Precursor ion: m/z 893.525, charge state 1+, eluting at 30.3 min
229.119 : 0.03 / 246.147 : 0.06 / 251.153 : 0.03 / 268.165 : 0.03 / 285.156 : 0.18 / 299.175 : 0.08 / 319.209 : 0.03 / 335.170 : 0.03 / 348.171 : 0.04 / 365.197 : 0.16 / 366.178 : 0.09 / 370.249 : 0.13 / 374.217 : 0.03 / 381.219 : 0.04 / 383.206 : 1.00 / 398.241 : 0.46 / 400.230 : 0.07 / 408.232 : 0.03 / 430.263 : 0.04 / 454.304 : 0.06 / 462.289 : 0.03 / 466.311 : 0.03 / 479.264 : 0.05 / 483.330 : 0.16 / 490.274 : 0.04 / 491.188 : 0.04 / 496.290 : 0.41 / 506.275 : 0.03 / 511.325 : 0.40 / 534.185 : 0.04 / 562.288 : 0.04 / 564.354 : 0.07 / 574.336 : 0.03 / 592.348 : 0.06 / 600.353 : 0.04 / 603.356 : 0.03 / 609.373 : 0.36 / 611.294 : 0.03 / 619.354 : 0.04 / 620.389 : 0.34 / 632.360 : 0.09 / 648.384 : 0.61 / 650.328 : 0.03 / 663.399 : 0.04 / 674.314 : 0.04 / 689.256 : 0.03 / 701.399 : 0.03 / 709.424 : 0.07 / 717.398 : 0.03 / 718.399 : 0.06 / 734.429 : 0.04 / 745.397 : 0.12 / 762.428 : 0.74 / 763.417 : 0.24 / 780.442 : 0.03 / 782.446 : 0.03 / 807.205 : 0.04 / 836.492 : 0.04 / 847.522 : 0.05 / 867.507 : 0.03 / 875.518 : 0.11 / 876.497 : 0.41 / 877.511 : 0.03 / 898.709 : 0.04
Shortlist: {"LGNLIHNL": "85%"}
Intensity explained: 78%
Bond coverage: 6 of 7
Residues whose order the peaks leave open: G2-N3
Peak labels: 246.147 is y2, 383.206 is y3, 496.290 is y4, 609.373 is y5, 780.442 is y7, 285.156 is b3, 398.241 is b4, 511.325 is b5, 648.384 is b6, 762.428 is b7, 365.197 is y3-H2O, 479.264 is y4-NH3, 592.348 is y5-NH3, 763.417 is y7-NH3, 745.397 is b7-NH3, 370.249 is a4, 483.330 is a5, 620.389 is a6, 734.429 is a7, 875.518 is precursor-H2O, 876.497 is precursor-NH3, 251.153 is int. IH, 877.511 is precursor-NH3 isotope

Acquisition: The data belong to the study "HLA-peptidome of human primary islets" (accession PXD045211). Species: Homo sapiens. Prep note: protease digestion skipped. For these measurements the instrument was timsTOF SCP.